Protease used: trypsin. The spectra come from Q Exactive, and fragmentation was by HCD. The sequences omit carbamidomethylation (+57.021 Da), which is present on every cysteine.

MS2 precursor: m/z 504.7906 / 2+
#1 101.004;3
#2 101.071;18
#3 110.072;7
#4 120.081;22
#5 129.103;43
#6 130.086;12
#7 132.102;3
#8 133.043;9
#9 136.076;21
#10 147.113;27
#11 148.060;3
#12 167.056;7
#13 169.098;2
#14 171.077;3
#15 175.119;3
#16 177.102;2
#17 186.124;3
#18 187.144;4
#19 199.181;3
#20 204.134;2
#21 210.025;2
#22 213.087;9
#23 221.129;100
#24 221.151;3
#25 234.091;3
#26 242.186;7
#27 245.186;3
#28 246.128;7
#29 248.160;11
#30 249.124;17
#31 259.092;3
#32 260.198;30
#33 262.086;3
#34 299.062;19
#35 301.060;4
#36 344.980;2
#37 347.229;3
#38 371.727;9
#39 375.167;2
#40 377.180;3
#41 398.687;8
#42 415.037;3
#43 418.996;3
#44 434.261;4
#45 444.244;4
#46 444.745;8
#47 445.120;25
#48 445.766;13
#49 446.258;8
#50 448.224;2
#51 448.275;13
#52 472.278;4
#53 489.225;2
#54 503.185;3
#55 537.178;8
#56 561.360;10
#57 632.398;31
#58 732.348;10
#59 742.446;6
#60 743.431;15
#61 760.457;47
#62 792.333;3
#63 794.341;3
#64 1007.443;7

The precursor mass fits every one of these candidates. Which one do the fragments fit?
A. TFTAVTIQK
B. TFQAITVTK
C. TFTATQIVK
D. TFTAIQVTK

B, i.e. TFQAITVTK. How many b and y ions match? 3 for A, 10 for B, 3 for C and 5 for D.

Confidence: 99%
Fragment annotation: Q immonium (101.071) | F immonium (120.081) | y1-H2O+ (129.103) | y1-NH3+ (130.086) | y1+ (147.113) | a2+ (221.129) | y2+ (248.160) | b2+ (249.124) | y3+ (347.229) | y7-H2O++ (371.727) | b3+ (377.180) | b4+ (448.224) | y4+ (448.275) | y5+ (561.360) | y6+ (632.398) | y7-H2O+ (742.446) | y7-NH3+ (743.431) | y7+ (760.457)